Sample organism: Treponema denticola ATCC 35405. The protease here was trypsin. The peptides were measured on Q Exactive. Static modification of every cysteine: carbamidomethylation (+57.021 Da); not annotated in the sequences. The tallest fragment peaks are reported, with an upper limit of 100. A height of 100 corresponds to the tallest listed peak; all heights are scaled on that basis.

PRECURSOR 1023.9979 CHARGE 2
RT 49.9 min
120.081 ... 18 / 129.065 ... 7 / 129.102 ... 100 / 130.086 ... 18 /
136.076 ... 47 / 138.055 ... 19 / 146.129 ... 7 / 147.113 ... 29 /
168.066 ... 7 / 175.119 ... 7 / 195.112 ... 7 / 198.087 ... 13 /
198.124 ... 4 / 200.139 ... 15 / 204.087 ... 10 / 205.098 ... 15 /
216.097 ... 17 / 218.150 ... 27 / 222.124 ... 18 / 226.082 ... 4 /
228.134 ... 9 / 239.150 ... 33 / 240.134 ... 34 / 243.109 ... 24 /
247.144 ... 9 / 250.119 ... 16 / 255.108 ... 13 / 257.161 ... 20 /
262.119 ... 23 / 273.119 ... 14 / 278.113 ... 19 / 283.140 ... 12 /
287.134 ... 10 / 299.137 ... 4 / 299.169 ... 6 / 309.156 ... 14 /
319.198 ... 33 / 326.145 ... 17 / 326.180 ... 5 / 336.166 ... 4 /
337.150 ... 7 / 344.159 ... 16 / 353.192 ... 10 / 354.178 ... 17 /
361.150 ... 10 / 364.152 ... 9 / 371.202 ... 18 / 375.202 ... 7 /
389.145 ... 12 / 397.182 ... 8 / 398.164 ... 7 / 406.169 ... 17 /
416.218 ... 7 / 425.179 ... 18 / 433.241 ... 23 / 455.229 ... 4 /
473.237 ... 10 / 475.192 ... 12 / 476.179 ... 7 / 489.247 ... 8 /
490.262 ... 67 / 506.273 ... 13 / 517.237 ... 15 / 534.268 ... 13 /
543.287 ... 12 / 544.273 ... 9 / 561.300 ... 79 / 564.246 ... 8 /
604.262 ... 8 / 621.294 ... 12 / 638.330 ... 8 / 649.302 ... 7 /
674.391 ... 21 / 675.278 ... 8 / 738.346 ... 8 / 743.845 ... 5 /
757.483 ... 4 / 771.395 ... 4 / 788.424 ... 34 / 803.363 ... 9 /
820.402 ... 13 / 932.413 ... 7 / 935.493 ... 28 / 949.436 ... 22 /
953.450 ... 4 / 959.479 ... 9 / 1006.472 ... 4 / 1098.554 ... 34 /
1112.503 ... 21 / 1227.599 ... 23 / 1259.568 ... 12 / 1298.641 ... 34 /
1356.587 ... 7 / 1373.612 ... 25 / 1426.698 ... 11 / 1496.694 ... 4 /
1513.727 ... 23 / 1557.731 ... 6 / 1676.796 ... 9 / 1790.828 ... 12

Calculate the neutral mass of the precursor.
With 1.00728 as the proton mass, (m/z − 1.00728) × 2 = 2045.981 Da.

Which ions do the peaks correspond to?
147.113,y1 +K
218.150,y2 +A
319.198,y3 +T
433.241,y4 +N
490.262,y5 +G
561.300,y6 +A
674.391,y7 +I
788.424,y8 +N
935.493,y9 +F
1098.554,y10 +Y
1227.599,y11 +E
1298.641,y12 +A
1426.698,y13 +Q
1513.727,y14 +S
1676.796,y15 +Y
1790.828,y16 +N
257.161,b2 +KQ
371.202,b3 +N
534.268,b4 +Y
621.294,b5 +S
820.402,b7 +QA
949.436,b8 +E
1112.503,b9 +Y
1259.568,b10 +F
1373.612,b11 +N
743.845,b12²⁺ +I
1557.731,b13 +A
129.102,y1-H2O
130.086,y1-NH3
200.139,y2-H2O
416.218,y4-NH3
473.237,y5-NH3
543.287,y6-H2O
544.273,y6-NH3
771.395,y8-NH3
1496.694,y14-NH3
239.150,b2-H2O
240.134,b2-NH3
353.192,b3-H2O
354.178,b3-NH3
517.237,b4-NH3
803.363,b7-NH3
932.413,b8-NH3
1356.587,b11-NH3
506.273,a4
129.065,internal AG
198.087,internal SQ-H2O
216.097,internal SQ
228.134,internal NI
243.109,internal QN
250.119,internal NY-CO
255.108,internal GNT-H2O
262.119,internal FN
273.119,internal GNT
278.113,internal NY
287.134,internal SQA
299.169,internal NIA
344.159,internal AGNT
364.152,internal AEY
375.202,internal FNI
406.169,internal QNY
425.179,internal YFN
120.081,F immonium
136.076,Y immonium

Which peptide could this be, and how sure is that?
1) KQNYSQAEYFNIAGNTAK (confidence 99%)

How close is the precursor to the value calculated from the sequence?
We calculate m/z 1023.9976, so the error is +0.3 ppm.

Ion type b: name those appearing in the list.
b2, b3, b4, b5, b7, b8, b9, b10, b11, b12 and b13.

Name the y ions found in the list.
y1, y2, y3, y4, y5, y6, y7, y8, y9, y10, y11, y12, y13, y14, y15 and y16.

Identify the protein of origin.
TPR domain protein (TDE_0430, Q73QL3), residues 34 to 51.